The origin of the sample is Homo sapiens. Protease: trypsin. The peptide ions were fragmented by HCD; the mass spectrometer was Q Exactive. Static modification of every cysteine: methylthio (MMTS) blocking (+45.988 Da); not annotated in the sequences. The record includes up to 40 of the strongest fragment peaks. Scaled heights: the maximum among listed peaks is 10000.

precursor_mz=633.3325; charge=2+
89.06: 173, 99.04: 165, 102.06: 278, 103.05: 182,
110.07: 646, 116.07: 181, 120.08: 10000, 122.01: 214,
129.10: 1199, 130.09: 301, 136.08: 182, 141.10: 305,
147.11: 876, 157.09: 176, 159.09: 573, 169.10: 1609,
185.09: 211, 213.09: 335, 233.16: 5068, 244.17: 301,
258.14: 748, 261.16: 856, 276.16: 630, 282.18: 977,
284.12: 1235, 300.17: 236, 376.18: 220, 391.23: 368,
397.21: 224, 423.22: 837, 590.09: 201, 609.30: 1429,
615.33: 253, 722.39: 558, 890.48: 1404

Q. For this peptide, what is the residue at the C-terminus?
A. K (lysine).

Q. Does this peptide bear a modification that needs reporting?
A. No, none.

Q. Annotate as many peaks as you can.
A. Imm-F (120.08); a2+ (233.16); internal PA (169.10); y4+ (609.30); y7+ (890.48); internal DPA (284.12); y1-H2O+ (129.10); internal PAI (282.18); y1+ (147.11); b2+ (261.16); y3+ (423.22); y2-H2O+ (258.14); y2+ (276.16); Imm-W (159.09); y5+ (722.39); internal DP (213.09); internal PA-CO (141.10); y1-NH3+ (130.09); Imm-E (102.06); internal PAIWF (615.33); internal IW (300.17); internal LDPA (397.21); b3+ (376.18); internal DP-CO (185.09)

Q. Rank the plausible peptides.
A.
#1 FLDPAIWFEK, 99%

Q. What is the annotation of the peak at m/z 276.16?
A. The signal at m/z 276.16 is annotated y2+: the last 2 residues (EK), charge 1+.